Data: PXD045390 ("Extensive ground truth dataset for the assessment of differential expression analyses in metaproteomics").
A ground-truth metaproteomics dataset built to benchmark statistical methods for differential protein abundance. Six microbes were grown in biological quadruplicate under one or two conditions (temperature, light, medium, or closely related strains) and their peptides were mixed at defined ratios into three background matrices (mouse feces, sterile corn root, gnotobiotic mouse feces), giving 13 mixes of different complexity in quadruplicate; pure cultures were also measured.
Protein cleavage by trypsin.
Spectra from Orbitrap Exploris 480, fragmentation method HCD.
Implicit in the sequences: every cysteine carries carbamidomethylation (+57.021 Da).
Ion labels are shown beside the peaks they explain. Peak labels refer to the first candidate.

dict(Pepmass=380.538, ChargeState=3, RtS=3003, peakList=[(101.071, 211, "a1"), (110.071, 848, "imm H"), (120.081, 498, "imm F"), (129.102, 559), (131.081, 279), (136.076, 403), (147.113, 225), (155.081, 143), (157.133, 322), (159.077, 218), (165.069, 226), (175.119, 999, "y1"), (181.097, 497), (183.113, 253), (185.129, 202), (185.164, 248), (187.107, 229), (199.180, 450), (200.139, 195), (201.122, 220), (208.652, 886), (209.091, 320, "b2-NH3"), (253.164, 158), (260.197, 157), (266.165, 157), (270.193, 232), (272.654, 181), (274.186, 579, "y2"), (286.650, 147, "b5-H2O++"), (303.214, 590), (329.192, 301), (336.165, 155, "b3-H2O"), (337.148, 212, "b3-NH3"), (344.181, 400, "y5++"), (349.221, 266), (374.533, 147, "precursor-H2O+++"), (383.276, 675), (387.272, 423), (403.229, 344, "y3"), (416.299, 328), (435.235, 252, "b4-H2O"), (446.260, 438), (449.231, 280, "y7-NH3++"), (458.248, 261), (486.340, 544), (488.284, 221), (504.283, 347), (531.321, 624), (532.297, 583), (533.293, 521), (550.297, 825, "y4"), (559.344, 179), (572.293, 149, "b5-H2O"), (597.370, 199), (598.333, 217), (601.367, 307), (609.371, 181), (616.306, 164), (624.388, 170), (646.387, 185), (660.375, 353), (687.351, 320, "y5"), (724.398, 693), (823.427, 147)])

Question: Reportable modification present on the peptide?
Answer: Nope.

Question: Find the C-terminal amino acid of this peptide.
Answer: That is arginine (R).

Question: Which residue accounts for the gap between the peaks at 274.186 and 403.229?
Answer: Here the gap is 129.043, a match for glutamate (E) with its residue mass of 129.043.

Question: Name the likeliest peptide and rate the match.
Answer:
1. QPQVHFEVR [99%]
Probably mixed in: LRIPEDLKR/3 at m/z 380.57, with b2 270.193, y2 303.214, b3 383.276, y3 416.299, y4 531.321, b5 609.371, b6 724.398